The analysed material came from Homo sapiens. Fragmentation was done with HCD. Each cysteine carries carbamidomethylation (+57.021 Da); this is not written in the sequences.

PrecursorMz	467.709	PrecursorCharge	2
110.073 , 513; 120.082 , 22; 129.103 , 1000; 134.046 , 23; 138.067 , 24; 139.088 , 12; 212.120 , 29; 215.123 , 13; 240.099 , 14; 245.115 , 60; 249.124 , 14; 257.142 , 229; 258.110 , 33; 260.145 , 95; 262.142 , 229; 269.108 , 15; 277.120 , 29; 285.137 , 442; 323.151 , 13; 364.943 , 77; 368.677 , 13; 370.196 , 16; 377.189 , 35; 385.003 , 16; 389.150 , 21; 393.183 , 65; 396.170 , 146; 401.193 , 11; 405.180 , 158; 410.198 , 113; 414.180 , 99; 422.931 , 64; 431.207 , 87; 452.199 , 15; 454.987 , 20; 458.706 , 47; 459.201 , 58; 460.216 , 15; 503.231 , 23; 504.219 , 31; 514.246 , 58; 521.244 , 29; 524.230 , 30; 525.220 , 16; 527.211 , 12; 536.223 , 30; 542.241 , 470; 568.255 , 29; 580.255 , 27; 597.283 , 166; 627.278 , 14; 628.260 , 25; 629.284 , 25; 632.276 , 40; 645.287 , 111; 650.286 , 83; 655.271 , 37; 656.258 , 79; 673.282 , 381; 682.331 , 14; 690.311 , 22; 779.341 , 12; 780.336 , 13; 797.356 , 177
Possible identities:
- HFEQMKD [99%]
Monoisotopic mass: 933.4015 Da
Share of listed intensity explained: 67%
Fragment matches: imm(H) at 110.073; b4 at 542.241; b2 at 285.137; b5 at 673.282; a2 at 257.142; y2 at 262.142; y6 at 797.356; internal-FEQ at 405.180; b3-H2O at 396.170; a5 at 645.287; b3 at 414.180; internal-MK at 260.145; y5 at 650.286; b5-NH3 at 656.258; y3 at 393.183; y2-NH3 at 245.115; precursor-NH3²⁺ at 459.201; a4 at 514.246; precursor-H2O²⁺ at 458.706; y5-H2O at 632.276; b5-H2O at 655.271; internal-EQ at 258.110; y4-NH3 at 504.219; internal-FEQM at 536.223; b4-H2O at 524.230; internal-FE at 277.120; y4 at 521.244; y4-H2O at 503.231; y1 at 134.046; imm(F) at 120.082; internal-EQM at 389.150; internal-EQ-H2O at 240.099; internal-FE-CO at 249.124; y6-NH3 at 780.336; y6-H2O at 779.341; b6²⁺ at 401.193